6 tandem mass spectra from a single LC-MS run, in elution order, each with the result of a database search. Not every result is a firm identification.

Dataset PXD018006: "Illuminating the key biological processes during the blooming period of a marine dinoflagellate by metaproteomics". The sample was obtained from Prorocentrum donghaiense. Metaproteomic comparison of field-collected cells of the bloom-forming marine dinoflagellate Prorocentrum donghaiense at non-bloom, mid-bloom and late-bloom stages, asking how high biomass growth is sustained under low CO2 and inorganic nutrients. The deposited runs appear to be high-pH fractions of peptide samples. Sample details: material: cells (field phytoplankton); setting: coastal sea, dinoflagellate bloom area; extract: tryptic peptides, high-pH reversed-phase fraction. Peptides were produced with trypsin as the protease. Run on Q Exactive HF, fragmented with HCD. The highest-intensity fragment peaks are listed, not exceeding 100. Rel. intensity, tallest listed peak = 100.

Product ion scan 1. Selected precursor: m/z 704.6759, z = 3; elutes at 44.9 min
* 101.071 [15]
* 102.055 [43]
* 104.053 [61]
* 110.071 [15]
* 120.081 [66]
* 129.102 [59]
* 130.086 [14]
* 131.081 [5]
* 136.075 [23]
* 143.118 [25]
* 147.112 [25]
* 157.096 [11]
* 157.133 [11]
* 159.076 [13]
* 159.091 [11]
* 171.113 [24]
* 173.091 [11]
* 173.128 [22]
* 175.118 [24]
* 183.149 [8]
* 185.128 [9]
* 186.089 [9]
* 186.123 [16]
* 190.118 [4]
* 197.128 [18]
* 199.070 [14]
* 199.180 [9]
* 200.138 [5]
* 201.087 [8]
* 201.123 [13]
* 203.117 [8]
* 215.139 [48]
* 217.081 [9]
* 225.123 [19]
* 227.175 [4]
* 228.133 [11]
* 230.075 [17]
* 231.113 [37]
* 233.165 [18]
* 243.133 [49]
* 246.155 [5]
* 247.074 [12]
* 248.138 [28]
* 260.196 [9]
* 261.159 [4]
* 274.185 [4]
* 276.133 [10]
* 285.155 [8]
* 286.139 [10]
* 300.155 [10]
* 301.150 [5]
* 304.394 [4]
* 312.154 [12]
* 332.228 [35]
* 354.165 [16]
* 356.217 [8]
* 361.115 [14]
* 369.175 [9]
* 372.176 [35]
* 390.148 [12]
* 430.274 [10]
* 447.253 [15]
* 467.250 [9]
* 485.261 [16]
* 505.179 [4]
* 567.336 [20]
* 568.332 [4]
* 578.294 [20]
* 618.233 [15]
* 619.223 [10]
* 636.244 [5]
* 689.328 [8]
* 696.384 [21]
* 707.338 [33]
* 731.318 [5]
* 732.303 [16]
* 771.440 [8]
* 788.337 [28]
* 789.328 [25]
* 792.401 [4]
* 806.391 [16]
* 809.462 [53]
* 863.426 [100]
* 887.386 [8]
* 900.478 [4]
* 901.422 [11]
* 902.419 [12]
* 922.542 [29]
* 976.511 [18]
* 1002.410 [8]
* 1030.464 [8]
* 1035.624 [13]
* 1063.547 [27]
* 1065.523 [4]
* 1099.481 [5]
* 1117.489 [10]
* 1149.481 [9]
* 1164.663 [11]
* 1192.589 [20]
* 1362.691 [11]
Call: QFMDNLGLESIGVEMDGKK at M+1
Probability: 99%
Other candidates: nothing close
Modifications: none
Matched intensity: 48%
Bonds covered: 12 of 18
Annotated peaks:
101.071: a1
102.055: imm. E
104.053: imm. M
120.081: imm. F
129.102: y1-H2O
130.086: y1-NH3
147.112: y1
248.138: a2
276.133: b2
285.155: internal-NLG
286.139: internal-GVE
300.155: internal-GLE
301.150: internal-DGK
332.228: y3
361.115: internal-MDN
390.148: b3-NH3
447.253: y4
505.179: b4-NH3
578.294: y5
618.233: b5-H2O
619.223: b5-NH3
636.244: b5
689.328: y6-H2O
707.338: y6
731.318: b6-H2O
732.303: b6-NH3
788.337: b7-H2O
789.328: b7-NH3
863.426: y8
901.422: b8-H2O
902.419: b8-H2O 13C
976.511: y9
1030.464: b9-H2O
1063.547: y10
1117.489: b10-H2O
1192.589: y11
1362.691: y13

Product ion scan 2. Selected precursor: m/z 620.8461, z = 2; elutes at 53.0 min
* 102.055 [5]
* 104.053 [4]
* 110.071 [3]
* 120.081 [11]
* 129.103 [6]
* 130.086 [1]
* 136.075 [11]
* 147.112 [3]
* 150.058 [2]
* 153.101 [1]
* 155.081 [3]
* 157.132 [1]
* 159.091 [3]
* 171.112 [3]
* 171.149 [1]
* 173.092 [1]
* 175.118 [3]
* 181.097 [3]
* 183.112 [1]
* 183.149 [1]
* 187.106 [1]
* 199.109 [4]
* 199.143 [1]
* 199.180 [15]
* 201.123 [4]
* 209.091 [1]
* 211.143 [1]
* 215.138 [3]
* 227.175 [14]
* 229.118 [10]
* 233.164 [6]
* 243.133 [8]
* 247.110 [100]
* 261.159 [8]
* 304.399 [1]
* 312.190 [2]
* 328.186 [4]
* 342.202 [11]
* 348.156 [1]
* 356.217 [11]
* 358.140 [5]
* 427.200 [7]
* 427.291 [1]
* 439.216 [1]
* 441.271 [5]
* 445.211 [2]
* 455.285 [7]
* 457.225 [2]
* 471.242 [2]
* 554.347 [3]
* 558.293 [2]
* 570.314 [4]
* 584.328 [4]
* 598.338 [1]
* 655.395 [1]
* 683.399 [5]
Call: ILEVVELPTPM
Probability: 99%
Other candidates: nothing close
Modifications: none
Precursor error: -0.7 ppm
Matched intensity: 74%
Bonds covered: 8 of 10
Annotated peaks:
102.055: imm. E
104.053: imm. M
150.058: y1
171.112: internal-PT-CO
171.149: internal-VV-CO
181.097: internal-PT-H2O
183.149: internal-LP-CO
199.109: internal-PT
199.143: internal-VV
199.180: a2
201.123: internal-EV-CO
211.143: internal-LP
215.138: internal-LE-CO
227.175: b2
229.118: internal-EV
243.133: internal-LE
247.110: y2
312.190: internal-LPT
328.186: internal-EVV
342.202: internal-LEV
348.156: y3
356.217: b3
427.200: y4-H2O
427.291: a4
441.271: internal-LEVV
445.211: y4
455.285: b4
457.225: internal-EVVE
558.293: y5
655.395: a6
683.399: b6

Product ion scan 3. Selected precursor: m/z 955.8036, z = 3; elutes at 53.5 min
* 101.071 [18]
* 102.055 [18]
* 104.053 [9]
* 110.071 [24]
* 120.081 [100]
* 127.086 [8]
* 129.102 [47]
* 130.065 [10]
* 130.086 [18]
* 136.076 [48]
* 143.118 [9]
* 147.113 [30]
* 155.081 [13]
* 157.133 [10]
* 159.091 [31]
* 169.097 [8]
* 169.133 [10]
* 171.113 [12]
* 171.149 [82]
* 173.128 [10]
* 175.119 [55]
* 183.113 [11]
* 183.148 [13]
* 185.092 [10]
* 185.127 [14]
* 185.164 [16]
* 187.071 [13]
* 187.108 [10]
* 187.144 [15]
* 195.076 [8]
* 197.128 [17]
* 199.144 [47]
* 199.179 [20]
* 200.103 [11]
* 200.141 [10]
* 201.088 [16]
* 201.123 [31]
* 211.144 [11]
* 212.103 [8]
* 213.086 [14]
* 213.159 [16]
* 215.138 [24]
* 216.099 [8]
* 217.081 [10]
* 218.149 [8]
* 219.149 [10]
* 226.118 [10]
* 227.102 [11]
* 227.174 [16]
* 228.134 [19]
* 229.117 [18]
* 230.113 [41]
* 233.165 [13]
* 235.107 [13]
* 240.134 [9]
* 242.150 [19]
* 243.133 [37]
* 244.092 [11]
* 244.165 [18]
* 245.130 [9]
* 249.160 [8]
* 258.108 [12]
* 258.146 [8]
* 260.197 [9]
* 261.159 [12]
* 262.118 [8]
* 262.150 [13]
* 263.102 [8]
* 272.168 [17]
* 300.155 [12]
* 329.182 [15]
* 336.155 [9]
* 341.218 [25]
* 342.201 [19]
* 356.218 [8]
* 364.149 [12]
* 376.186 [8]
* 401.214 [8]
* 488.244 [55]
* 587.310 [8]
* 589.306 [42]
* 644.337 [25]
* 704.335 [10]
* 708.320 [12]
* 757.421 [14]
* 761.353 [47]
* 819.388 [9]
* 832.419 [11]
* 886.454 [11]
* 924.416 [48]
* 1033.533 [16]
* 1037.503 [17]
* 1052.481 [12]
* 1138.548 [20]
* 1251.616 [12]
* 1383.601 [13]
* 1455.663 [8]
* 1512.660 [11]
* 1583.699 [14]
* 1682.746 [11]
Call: VVTN(+0.98)FIMQALHNEDITLYGDGQQTR at M+1
Probability: 35%
Other candidates: VVTNFIMQALHN(+0.98)EDITLYGDGQQTR at M+1, probability 30%; VVTNFIMQALHNEDITLYGDGQQTR at M+2, probability 15%; VVTNFIMQ(+0.98)ALHNEDITLYGDGQQTR at M+1, probability 10%
The extra dalton could be deamidation or an isotope peak.
Annotated peaks (top candidate):
101.071: imm. Q
102.055: imm. E
104.053: imm. M
110.071: imm. H
120.081: imm. F
136.076: imm. Y
171.149: a2
175.119: y1
199.144: b2
364.149: internal-TN(+0.98)F
376.186: internal-N(+0.98)FI
589.306: y5
704.335: y6
761.353: y7
924.416: y8
1037.503: y9
1138.548: y10

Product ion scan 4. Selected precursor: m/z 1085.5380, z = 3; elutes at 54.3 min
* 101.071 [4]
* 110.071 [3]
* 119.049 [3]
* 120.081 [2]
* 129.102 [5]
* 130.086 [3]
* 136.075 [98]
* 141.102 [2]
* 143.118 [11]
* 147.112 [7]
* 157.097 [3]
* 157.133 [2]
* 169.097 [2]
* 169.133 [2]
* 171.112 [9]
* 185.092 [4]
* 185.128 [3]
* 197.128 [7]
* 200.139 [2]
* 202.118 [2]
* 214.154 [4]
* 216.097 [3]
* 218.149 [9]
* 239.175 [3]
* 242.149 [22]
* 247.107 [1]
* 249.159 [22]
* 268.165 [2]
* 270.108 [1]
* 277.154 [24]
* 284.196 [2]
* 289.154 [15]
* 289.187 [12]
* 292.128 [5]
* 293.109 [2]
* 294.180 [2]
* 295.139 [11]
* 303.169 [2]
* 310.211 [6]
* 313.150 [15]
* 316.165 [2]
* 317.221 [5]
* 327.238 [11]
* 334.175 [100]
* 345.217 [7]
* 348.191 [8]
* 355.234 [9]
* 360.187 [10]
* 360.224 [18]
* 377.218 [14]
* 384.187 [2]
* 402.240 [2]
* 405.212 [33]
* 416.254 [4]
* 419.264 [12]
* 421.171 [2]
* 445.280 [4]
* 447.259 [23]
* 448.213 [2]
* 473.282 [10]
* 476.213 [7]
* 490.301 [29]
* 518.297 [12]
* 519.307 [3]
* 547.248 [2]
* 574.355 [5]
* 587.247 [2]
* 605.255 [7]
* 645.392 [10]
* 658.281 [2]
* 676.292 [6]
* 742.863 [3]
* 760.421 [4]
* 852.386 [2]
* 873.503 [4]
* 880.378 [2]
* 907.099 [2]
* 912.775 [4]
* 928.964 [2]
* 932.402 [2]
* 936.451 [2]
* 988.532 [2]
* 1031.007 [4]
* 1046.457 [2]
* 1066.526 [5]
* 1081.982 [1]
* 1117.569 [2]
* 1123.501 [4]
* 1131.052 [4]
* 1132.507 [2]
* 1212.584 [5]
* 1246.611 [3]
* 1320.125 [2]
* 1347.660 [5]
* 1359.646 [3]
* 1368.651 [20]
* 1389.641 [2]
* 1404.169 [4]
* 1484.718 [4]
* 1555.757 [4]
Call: GIYLAPSQYEAGFTSLAHTEEDIDATIAAAK at M+1
Probability: 99%
Other candidates: nothing close
Modifications: none
Matched intensity: 73%
Bonds covered: 24 of 30
Annotated peaks:
101.071: imm. Q
110.071: imm. H
120.081: imm. F
129.102: y1-H2O
130.086: y1-NH3
136.075: imm. Y
141.102: internal-AP-CO
143.118: a2
147.112: y1
157.097: internal-PS-CO
157.133: internal-LA-CO
169.097: internal-AP
171.112: b2
185.092: internal-PS
185.128: internal-LA
200.139: y2-H2O
216.097: internal-SQ
218.149: y2
249.159: internal-IY-CO
277.154: internal-IY
289.187: y3
292.128: internal-QY
295.139: internal-PSQ-H2O
313.150: internal-PSQ
316.165: b3-H2O
334.175: b3
348.191: internal-YLA
360.224: y4
384.187: internal-APSQ
419.264: a4
421.171: internal-QYE
447.259: b4
476.213: internal-PSQY
490.301: a5
518.297: b5
574.355: y6
605.255: internal-PSQYE
645.392: y7
676.292: internal-PSQYEA
742.863: y14 2+
760.421: y8
873.503: y9
928.964: y18 2+
988.532: y10
1031.007: y20 2+
1066.526: y21 2+
1117.569: y11
1131.052: y22 2+
1212.584: y23 2+
1246.611: y12
1320.125: y25 2+
1347.660: y13
1359.646: y26-H2O 2+
1368.651: y26 2+
1404.169: y27 2+
1484.718: y14
1555.757: y15

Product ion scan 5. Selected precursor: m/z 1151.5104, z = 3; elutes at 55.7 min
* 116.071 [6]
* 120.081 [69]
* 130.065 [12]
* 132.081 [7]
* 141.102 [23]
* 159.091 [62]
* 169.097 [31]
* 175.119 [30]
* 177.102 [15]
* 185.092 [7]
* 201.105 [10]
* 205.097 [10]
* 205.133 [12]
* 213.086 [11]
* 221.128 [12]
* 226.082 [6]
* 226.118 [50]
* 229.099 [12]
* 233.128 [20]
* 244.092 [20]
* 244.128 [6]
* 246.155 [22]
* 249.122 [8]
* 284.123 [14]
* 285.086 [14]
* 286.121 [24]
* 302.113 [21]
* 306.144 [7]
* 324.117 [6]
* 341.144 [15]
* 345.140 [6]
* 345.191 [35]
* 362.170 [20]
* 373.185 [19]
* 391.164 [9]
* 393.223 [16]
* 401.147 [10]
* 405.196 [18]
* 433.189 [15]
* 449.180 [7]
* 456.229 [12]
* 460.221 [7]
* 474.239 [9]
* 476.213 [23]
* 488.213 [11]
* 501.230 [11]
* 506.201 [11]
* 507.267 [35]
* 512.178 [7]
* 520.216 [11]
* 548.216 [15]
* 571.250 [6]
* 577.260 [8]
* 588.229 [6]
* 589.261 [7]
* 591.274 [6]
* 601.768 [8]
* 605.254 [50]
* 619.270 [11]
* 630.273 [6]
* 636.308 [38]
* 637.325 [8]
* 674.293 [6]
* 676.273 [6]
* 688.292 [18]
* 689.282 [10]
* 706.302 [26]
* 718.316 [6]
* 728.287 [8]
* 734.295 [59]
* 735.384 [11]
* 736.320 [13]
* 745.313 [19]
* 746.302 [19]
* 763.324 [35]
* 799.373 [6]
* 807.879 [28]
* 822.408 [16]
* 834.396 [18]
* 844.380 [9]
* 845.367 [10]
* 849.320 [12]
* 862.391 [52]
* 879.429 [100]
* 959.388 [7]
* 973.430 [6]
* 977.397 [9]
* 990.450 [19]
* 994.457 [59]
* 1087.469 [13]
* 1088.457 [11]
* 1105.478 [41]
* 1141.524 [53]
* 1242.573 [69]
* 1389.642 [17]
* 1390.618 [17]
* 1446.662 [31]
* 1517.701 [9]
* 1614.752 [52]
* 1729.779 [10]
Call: AFE(+14.02)NETGVQDPMGFWDPAGFTFDGSVENFAR
Probability: 60%
Other candidates: nothing close
Annotated peaks:
120.081: imm. F
141.102: internal-PA-CO
159.091: imm. W
169.097: internal-PA
175.119: y1
177.102: internal-GF-CO
185.092: internal-DP-CO
201.105: b2-H2O
205.097: internal-GF
213.086: internal-DP
221.128: internal-FT-CO
226.082: internal-NE-H2O
226.118: internal-PAG
229.099: internal-PM
244.092: internal-NE
244.128: internal-GSV
246.155: y2
249.122: internal-FT
284.123: internal-DPA
286.121: internal-PMG
302.113: internal-WD
306.144: internal-GFT
341.144: internal-QDP
345.140: internal-NET
362.170: b3
373.185: internal-PAGF
393.223: y3
401.147: internal-DPMG
433.189: internal-PMGF
449.180: internal-FWD
476.213: b4
506.201: internal-GFWD
507.267: y4
577.260: a5
588.229: b5-NH3
605.254: b5
619.270: internal-PMGFW
636.308: y5
688.292: b6-H2O
689.282: b6-NH3
706.302: b6
734.295: internal-PMGFWD
735.384: y6
745.313: b7-H2O
746.302: b7-NH3
763.324: b7
799.373: y15-NH3 2+
807.879: y15 2+
822.408: y7
834.396: a8
844.380: b8-H2O
845.367: b8-NH3
862.391: b8
879.429: y8
973.430: b9-NH3
990.450: b9
994.457: y9
1087.469: b10-H2O
1088.457: b10-NH3
1105.478: b10
1141.524: y10
1242.573: y11
1389.642: y12
1446.662: y13
1517.701: y14
1614.752: y15
1729.779: y16

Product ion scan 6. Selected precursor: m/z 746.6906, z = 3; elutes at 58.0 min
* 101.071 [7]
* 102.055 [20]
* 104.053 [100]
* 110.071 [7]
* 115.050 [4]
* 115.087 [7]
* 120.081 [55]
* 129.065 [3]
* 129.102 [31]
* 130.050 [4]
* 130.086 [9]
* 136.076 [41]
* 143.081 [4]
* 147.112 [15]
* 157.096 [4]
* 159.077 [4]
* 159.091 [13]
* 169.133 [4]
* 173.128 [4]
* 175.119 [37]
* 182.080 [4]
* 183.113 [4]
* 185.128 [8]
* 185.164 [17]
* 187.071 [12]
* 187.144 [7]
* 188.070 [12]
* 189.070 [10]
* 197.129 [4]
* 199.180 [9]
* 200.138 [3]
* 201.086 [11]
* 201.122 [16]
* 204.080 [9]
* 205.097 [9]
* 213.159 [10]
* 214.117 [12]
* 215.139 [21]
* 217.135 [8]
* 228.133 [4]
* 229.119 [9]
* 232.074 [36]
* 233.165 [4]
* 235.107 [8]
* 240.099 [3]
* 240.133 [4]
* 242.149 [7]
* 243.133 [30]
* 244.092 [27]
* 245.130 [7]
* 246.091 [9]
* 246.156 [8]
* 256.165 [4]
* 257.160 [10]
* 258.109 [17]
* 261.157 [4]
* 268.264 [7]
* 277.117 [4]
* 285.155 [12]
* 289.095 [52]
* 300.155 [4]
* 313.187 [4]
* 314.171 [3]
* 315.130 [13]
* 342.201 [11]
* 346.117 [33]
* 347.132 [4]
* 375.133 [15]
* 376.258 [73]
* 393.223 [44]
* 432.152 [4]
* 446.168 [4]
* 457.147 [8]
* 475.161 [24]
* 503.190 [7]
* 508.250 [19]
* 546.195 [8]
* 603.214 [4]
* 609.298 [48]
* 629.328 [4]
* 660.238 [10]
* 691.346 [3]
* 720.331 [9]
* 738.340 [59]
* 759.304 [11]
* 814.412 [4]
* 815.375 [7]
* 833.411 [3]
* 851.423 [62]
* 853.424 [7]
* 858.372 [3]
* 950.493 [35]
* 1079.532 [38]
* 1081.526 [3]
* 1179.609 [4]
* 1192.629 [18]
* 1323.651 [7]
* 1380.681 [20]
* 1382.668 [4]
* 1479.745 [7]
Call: (+43.01)-GMGGEAGGVVGMLEVIETDFAR
Probability: 90%
Other candidates: nothing close
Modifications: carbamylation on the N-terminus
Precursor error: +1.9 ppm
Matched intensity: 76%
Bonds covered: 20 of 21
Annotated peaks:
101.071: internal-AG-CO
102.055: imm. E
104.053: imm. M
115.050: internal-GG
120.081: imm. F
129.065: internal-AG
129.102: internal-GV-CO
157.096: internal-GV
159.077: internal-GE-CO
175.119: y1
185.164: internal-VI-CO
187.071: internal-GE
189.070: internal-MG
201.086: internal-EA
201.122: internal-EV-CO
204.080: a2
213.159: internal-VI
214.117: internal-GGV
215.139: internal-LE-CO
217.135: internal-ML-CO
229.119: internal-EV
232.074: b2
240.099: internal-GEA-H2O
243.133: internal-LE
244.092: internal-GGE
245.130: internal-ML
246.091: internal-MGG
246.156: y2
256.165: internal-GVV
258.109: internal-GEA
285.155: internal-AGGV
289.095: b3
313.187: internal-GGVV
315.130: internal-GGEA
342.201: internal-LEV
346.117: b4
375.133: internal-MGGE
393.223: y3
457.147: b5-H2O
475.161: b5
508.250: y4
546.195: b6
603.214: b7
609.298: y5
660.238: b8
720.331: y6-H2O
738.340: y6
759.304: b9
833.411: y7-H2O
851.423: y7
858.372: b10
950.493: y8
1079.532: y9
1192.629: y10
1323.651: y11
1380.681: y12
1479.745: y13